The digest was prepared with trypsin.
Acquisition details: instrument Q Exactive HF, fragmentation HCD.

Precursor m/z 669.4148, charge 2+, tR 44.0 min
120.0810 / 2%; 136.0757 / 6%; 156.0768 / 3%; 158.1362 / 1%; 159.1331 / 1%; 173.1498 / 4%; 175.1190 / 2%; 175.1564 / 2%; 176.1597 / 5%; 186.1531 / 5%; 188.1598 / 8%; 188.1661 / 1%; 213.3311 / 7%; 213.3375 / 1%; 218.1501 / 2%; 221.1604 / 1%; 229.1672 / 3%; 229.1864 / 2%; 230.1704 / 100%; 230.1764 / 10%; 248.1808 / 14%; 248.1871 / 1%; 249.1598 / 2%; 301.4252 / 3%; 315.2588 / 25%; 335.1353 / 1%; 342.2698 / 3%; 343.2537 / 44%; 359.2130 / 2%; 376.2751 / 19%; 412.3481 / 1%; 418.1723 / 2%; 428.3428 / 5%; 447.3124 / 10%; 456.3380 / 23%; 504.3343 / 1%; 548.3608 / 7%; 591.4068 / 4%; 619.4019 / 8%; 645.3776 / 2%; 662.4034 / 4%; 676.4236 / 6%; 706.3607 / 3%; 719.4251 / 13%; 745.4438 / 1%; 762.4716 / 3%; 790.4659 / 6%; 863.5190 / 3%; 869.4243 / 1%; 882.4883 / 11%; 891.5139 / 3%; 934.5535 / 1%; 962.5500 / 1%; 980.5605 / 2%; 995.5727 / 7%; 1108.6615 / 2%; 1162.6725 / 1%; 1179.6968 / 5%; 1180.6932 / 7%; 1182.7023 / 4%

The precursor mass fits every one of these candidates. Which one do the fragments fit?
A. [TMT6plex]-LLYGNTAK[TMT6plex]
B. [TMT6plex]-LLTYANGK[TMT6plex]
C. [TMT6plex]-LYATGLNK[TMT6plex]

Option A.

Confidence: very high, 99%
Assigned peaks: imm(Y) 136.0757 | cleaved tag 230.1704 | a1 315.2588 | internal YGN 335.1353 | b1 343.2537 | y1 376.2751 | a2 428.3428 | y2 447.3124 | b2 456.3380 | y3 548.3608 | a3 591.4068 | b3 619.4019 | y4-17 645.3776 | y4 662.4034 | b4 676.4236 | y5 719.4251 | a5 762.4716 | b5 790.4659 | a6 863.5190 | y6 882.4883 | b6 891.5139 | a7 934.5535 | b7 962.5500 | y7 995.5727